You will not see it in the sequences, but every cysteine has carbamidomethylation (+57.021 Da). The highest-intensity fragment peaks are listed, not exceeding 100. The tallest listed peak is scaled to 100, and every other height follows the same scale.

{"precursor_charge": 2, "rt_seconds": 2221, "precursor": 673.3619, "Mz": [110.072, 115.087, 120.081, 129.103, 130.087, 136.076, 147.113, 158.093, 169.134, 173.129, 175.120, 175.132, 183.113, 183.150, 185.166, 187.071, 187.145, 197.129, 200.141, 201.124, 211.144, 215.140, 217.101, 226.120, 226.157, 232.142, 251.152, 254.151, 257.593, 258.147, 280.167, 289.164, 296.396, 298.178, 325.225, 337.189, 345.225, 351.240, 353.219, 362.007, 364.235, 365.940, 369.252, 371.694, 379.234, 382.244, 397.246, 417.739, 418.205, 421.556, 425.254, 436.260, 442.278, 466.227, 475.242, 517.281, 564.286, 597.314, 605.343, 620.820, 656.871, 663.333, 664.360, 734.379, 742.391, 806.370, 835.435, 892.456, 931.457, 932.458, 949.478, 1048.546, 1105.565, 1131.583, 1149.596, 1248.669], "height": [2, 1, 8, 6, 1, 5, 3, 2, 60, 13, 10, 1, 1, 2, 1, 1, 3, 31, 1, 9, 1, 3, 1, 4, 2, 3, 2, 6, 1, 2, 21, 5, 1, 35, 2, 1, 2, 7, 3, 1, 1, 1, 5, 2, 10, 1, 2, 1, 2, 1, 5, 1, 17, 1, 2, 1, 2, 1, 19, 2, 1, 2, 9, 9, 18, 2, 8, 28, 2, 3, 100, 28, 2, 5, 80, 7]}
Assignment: PVTVGGTEYPLGR
Confidence: 99%
Elemental formula: C60H96N16O19
Precursor mass error: +4.1 ppm
Share of listed intensity explained: 82%
Bond coverage: 12 of 12
From protein: Protein-arginine deiminase type-1 (PADI1, Q9ULC6)
Species: Homo sapiens
Neutral mass: 1344.709 Da
Residues whose order the peaks leave open: none
Fragment assignments: y1 = 175.12 | y2 = 232.14 | y3 = 345.23 | y4 = 442.28 | y5 = 605.34 | y6 = 734.38 | y7 = 835.44 | y8 = 892.46 | y9 = 949.48 | y9 2+ = 475.24 | y10 = 1048.55 | y11 = 1149.60 | y12 = 1248.67 | b2 = 197.13 | b3 = 298.18 | b4 = 397.25 | y1-NH3 = 158.09 | y4-NH3 = 425.25 | y9-NH3 = 932.46 | y11-H2O = 1131.58 | b3-H2O = 280.17 | b4-H2O = 379.23 | b5-H2O = 436.26 | a2 = 169.13 | a4 = 369.25 | parent-H2O 2+ = 664.36 | int. VT-CO = 173.13 | int. VT-H2O = 183.11 | int. PL-CO = 183.15 | int. VT = 201.12 | int. PL = 211.14 | int. TVG = 258.15 | immonium Y = 136.08

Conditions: The material is from Homo sapiens. The spectra were recorded with HCD fragmentation.